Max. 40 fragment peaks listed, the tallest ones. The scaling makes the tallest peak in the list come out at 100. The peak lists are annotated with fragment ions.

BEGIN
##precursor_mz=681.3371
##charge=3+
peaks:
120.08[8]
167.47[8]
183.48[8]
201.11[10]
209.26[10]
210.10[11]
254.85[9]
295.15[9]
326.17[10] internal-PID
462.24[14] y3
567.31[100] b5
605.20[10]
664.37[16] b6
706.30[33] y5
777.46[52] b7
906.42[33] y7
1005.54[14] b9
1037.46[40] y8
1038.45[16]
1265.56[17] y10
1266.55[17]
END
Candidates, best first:
1. IPIDQPLPMMSLDEWEK	90%
PTMs: none | Calculated monoisotopic mass: 2040.9900 Da | Bond coverage: 7 of 16 | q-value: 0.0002 | Protein match: Bromodomain-containing protein 1 (LOC113503139, A0A7E5WJ92) | Location: 106-122 | Organism: Trichoplusia ni

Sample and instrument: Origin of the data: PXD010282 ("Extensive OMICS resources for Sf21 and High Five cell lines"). The study's record names Spodoptera frugiperda and Trichoplusia ni. Conditions of this sample: strain: High Five; material: cells; extract: tryptic peptides, high pH reversed-phase prefractionated; method: MaxQuant Andromeda peak list, HCD FTMS. Digestion: trypsin. The software merged each recognised isotope cluster into one peak at charge 1.